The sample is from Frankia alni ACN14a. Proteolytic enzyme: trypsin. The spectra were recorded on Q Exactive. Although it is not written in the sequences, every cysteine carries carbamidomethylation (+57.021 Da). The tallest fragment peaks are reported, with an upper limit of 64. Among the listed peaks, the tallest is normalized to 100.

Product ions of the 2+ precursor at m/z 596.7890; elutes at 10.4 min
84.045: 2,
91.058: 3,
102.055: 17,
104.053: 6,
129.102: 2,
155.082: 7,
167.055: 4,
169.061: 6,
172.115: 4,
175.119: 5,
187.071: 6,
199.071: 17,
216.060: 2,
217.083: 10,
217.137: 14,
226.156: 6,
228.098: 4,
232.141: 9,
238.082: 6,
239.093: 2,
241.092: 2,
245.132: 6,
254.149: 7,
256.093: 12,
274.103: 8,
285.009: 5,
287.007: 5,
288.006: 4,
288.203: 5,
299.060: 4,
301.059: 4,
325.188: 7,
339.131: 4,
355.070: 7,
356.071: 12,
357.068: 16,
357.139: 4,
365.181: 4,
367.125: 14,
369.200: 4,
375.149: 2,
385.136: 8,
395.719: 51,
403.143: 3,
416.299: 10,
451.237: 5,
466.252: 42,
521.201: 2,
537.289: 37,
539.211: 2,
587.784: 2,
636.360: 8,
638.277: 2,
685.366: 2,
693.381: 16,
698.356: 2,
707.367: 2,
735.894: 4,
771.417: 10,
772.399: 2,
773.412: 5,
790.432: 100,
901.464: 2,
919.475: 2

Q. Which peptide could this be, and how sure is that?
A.
* EGSEPGVAPHGR [confident]

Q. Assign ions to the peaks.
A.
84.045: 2 [imm. E-H2O],
91.058: 3 [n/a],
102.055: 17 [a1],
104.053: 6 [n/a],
129.102: 2 [n/a],
155.082: 7 [int PG],
167.055: 4 [n/a],
169.061: 6 [b2-H2O],
172.115: 4 [n/a],
175.119: 5 [y1],
187.071: 6 [b2],
199.071: 17 [int SE-H2O],
216.060: 2 [n/a],
217.083: 10 [int SE],
217.137: 14 [n/a],
226.156: 6 [n/a],
228.098: 4 [n/a],
232.141: 9 [y2],
238.082: 6 [n/a],
239.093: 2 [n/a],
241.092: 2 [n/a],
245.132: 6 [n/a],
254.149: 7 [int PGV],
256.093: 12 [b3-H2O],
274.103: 8 [b3],
285.009: 5 [n/a],
287.007: 5 [n/a],
288.006: 4 [n/a],
288.203: 5 [n/a],
299.060: 4 [n/a],
301.059: 4 [n/a],
325.188: 7 [int PGVA],
339.131: 4 [n/a],
355.070: 7 [n/a],
356.071: 12 [n/a],
357.068: 16 [n/a],
357.139: 4 [n/a],
365.181: 4 [n/a],
367.125: 14 [n/a],
369.200: 4 [y3],
375.149: 2 [a4],
385.136: 8 [b4-H2O],
395.719: 51 [y8++],
403.143: 3 [b4],
416.299: 10 [n/a],
451.237: 5 [y9-H2O++],
466.252: 42 [y4],
521.201: 2 [n/a],
537.289: 37 [y5],
539.211: 2 [b6-H2O],
587.784: 2 [prec-H2O++],
636.360: 8 [y6],
638.277: 2 [b7-H2O],
685.366: 2 [n/a],
693.381: 16 [y7],
698.356: 2 [n/a],
707.367: 2 [n/a],
735.894: 4 [n/a],
771.417: 10 [n/a],
772.399: 2 [n/a],
773.412: 5 [y8-NH3],
790.432: 100 [y8],
901.464: 2 [y9-H2O],
919.475: 2 [y9]

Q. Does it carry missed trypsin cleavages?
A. Missed cleavages: none.

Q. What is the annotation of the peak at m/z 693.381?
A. The peak at m/z 693.381 is y7: the last 7 residues (GVAPHGR), charge 1+.